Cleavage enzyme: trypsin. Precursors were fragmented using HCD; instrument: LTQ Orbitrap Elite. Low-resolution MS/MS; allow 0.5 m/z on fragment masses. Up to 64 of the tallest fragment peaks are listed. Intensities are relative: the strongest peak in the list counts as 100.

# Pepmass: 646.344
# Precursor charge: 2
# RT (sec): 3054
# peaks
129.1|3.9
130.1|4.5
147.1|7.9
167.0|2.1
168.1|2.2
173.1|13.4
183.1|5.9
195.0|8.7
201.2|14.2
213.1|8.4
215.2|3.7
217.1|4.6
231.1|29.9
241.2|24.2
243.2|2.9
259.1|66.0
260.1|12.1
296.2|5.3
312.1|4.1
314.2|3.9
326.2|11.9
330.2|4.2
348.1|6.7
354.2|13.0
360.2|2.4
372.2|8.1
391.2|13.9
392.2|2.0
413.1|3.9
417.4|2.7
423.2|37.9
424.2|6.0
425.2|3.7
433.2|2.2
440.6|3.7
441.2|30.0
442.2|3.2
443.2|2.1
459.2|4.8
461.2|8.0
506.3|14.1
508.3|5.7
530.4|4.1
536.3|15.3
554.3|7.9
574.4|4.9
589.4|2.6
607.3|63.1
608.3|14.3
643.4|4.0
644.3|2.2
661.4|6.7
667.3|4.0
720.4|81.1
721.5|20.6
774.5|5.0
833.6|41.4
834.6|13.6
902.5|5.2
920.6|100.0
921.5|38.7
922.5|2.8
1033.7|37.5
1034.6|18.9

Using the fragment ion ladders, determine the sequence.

Precursor m/z = 646.344, charge = 2+, neutral mass = 1290.673 Da.

From a start of water plus a proton (19.018), the y ions read from the C-terminal end:
y1 147.1: +128.1 = K/Q
y3 391.2: +244.1 = maybe D + E, or F + P, or L/I + M, or M(+15.99) + P; order not shown
y4 506.3: +115.1 = D
y5 607.3: +101.0 = T
y6 720.4: +113.1 = L/I
y7 833.6: +113.2 = L/I
y8 920.6: +87.0 = S
y9 1033.7: +113.1 = L/I
Remaining mass between the last y ion and MH+: 258.0 = maybe E + E

Reading from the N-terminal end, the b series starts at a proton (1.007):
b2 259.1: +258.1 = maybe E + E
b3 372.2: +113.1 = L/I
b4 459.2: +87.0 = S

These steps get as far as [258.1 Da]LSLLTD[244.1 Da](K/Q), leaving the gaps open. Each L may be isoleucine.

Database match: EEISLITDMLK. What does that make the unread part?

The gap of 258.1 is EE, calculated 258.085.
The gap of 244.1 is ML, calculated 244.125.
Total: 1290.674 Da calculated, 1290.673 Da from the precursor.

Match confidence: 99%
Marked peaks: 129.1 y1-H2O; 130.1 y1-NH3; 147.1 y1; 231.1 a2; 241.2 b2-H2O; 243.2 y2-NH3; 259.1 b2; 354.2 b3-H2O; 372.2 b3; 391.2 y3; 392.2 y3+i; 417.4 y7^2; 441.2 b4-H2O; 459.2 b4; 506.3 y4; 554.3 b5-H2O; 589.4 y5-H2O; 607.3 y5; 608.3 y5+i; 667.3 b6-H2O; 720.4 y6; 721.5 y6+i; 833.6 y7; 834.6 y7+i; 902.5 y8-H2O; 920.6 y8; 921.5 y8+i; 1033.7 y9; 1034.6 y9+i